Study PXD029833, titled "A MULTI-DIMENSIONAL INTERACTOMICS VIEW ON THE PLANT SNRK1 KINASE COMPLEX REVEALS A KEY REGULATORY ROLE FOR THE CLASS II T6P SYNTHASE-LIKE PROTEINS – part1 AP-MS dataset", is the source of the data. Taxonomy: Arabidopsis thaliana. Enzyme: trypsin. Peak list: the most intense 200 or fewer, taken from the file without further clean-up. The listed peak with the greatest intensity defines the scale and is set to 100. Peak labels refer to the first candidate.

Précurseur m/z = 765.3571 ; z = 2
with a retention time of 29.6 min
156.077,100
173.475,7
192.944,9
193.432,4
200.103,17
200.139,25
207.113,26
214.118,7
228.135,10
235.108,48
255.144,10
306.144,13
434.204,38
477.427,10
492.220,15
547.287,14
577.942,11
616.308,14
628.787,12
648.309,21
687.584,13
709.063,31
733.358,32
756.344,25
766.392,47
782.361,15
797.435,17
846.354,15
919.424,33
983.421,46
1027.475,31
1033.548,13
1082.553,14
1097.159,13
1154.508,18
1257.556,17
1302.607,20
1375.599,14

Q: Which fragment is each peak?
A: 156.08 y1+, 200.10 internal AQ, 207.11 a2+, 235.11 b2+, 255.14 y2+, 306.14 b3+, 434.20 b4+, 492.22 y8++, 547.29 b5+, 616.31 y11-CH4SO++, 648.31 y11++, 733.36 prec-CH4SO++, 756.34 prec-H2O++, 797.44 b7+, 846.35 y7+, 919.42 y8-CH4SO+, 983.42 y8+, 1027.48 b9+, 1257.56 b11-H2O+

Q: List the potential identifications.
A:
1) AYAQIHLDDM[Oxidation]TVH | 0.99

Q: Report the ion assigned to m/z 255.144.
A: The ion at m/z 255.144 is y2+, corresponding to the last 2 residues (VH), charge 1+.

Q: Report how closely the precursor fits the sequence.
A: The calculated value is m/z 765.3563, and the resulting error is +1.1 ppm.